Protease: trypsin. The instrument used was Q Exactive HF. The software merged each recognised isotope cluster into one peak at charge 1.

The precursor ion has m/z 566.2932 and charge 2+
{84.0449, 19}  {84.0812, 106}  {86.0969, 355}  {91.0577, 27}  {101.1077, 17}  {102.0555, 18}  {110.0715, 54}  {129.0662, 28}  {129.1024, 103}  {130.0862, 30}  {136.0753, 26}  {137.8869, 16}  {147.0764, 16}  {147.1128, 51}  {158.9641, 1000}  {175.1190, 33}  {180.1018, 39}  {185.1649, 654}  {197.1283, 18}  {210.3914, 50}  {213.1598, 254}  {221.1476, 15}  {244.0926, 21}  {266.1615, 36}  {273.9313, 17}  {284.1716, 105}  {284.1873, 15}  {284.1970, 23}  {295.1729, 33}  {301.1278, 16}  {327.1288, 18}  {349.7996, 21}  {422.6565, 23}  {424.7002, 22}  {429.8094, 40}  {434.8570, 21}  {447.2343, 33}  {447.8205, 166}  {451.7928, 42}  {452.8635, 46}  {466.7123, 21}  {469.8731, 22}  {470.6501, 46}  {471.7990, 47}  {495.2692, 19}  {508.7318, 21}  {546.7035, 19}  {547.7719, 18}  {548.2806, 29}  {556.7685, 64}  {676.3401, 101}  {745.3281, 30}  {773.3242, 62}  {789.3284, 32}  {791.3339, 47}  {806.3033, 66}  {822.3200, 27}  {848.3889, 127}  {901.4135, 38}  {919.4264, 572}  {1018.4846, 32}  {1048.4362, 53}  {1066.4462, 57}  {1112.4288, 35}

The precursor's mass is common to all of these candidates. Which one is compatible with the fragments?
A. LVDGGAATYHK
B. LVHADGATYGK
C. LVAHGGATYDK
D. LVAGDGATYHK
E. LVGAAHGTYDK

Answer: D (LVAGDGATYHK).

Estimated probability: 0.99
Assigned peaks:
m/z 84.0812: Imm-K-17
m/z 86.0969: Imm-L/I
m/z 101.1077: Imm-K
m/z 110.0715: Imm-H
m/z 129.0662: internal AG
m/z 129.1024: y1-18
m/z 130.0862: y1-17
m/z 136.0753: Imm-Y
m/z 147.1128: y1
m/z 185.1649: a2
m/z 213.1598: b2
m/z 244.0926: internal AGD
m/z 266.1615: y2-18
m/z 284.1716: y2
m/z 284.1970: b3
m/z 301.1278: internal YH
m/z 424.7002: y8^2+
m/z 447.2343: y3
m/z 548.2806: y4
m/z 676.3401: y6
m/z 848.3889: y8
m/z 901.4135: y9-18
m/z 919.4264: y9